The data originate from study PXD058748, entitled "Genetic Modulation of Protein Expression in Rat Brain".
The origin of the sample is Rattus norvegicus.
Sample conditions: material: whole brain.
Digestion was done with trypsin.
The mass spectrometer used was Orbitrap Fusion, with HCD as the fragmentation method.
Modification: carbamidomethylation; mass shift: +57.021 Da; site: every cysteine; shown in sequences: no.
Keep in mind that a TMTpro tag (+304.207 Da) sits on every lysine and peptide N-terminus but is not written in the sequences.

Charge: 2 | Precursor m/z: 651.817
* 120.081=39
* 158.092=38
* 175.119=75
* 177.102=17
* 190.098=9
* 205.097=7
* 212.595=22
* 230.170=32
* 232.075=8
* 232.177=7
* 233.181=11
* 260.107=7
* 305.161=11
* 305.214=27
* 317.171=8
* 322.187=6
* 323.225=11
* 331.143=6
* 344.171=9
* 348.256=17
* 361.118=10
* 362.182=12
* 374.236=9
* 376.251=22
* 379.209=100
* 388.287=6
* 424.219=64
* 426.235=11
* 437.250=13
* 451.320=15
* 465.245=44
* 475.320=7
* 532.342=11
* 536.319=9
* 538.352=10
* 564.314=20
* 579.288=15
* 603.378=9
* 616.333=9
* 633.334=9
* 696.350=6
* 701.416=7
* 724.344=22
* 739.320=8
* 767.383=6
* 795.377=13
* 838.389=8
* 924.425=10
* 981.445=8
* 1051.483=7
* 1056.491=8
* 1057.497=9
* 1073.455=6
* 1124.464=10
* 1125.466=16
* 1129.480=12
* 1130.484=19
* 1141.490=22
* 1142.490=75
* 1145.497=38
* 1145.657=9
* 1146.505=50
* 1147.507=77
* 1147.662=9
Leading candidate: CVCAEGFR (confident, 99%)
Modifications: only the fixed ones | Elemental formula: C48[13C]7H88N14[15N]2O16S2 | Cleavages seen: 7 of 7 | Organism: Rattus norvegicus | Neutral mass: 1301.619 Da
Explained peaks:
* 120.081=39 = immonium F
* 158.092=38 = y1-NH3
* 175.119=75 = y1
* 177.102=17 = unassigned
* 190.098=9 = unassigned
* 205.097=7 = unassigned
* 212.595=22 = unassigned
* 230.170=32 = unassigned
* 232.075=8 = unassigned
* 232.177=7 = unassigned
* 233.181=11 = unassigned
* 260.107=7 = unassigned
* 305.161=11 = y2-NH3
* 305.214=27 = whole tag
* 317.171=8 = unassigned
* 322.187=6 = y2
* 323.225=11 = unassigned
* 331.143=6 = internal VCA
* 344.171=9 = unassigned
* 348.256=17 = unassigned
* 361.118=10 = internal CAE
* 362.182=12 = y3-NH3
* 374.236=9 = unassigned
* 376.251=22 = unassigned
* 379.209=100 = y3
* 388.287=6 = unassigned
* 424.219=64 = unassigned
* 426.235=11 = unassigned
* 437.250=13 = a1
* 451.320=15 = unassigned
* 465.245=44 = b1
* 475.320=7 = unassigned
* 532.342=11 = unassigned
* 536.319=9 = a2
* 538.352=10 = unassigned
* 564.314=20 = b2
* 579.288=15 = y5
* 603.378=9 = unassigned
* 616.333=9 = unassigned
* 633.334=9 = unassigned
* 696.350=6 = a3
* 701.416=7 = unassigned
* 724.344=22 = b3
* 739.320=8 = y6
* 767.383=6 = a4
* 795.377=13 = b4
* 838.389=8 = y7
* 924.425=10 = b5
* 981.445=8 = b6
* 1051.483=7 = unassigned
* 1056.491=8 = unassigned
* 1057.497=9 = unassigned
* 1073.455=6 = unassigned
* 1124.464=10 = unassigned
* 1125.466=16 = unassigned
* 1129.480=12 = unassigned
* 1130.484=19 = unassigned
* 1141.490=22 = unassigned
* 1142.490=75 = unassigned
* 1145.497=38 = unassigned
* 1145.657=9 = unassigned
* 1146.505=50 = unassigned
* 1147.507=77 = unassigned
* 1147.662=9 = unassigned